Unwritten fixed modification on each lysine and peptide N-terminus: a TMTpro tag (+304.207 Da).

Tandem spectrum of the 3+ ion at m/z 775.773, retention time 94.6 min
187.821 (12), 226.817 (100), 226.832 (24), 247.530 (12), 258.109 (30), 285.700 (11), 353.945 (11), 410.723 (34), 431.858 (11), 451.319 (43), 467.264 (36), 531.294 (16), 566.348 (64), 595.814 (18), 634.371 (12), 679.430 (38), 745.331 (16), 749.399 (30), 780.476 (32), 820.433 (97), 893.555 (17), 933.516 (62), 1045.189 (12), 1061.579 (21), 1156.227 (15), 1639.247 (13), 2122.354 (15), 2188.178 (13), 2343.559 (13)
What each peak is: {"820.433": "b5", "566.348": "y2", "933.516": "b6", "451.319": "y1", "679.430": "y3", "780.476": "y4", "749.399": "b4", "258.109": "internal QE", "1061.579": "b7", "893.555": "y5", "634.371": "b3"}
Sequences that fit:
1. TVEDALQELELTLDK: 0.99
Elemental formula: C90[13C]14H175N19[15N]4O35
Calculated mass: 2324.2972 Da
Matched intensity: 54%
Bond coverage: 10 of 14
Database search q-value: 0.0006

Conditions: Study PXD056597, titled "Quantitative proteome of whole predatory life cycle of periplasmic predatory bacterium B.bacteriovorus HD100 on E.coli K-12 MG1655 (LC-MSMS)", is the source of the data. This one is from Bdellovibrio bacteriovorus HD100. Conditions of this sample: strain: HD100 and K-12 MG1655; material: cell pellet; genotype: wild type; medium: Ca/HEPES buffer. The digesting enzyme was trypsin. These spectra were measured on Orbitrap Fusion Lumos.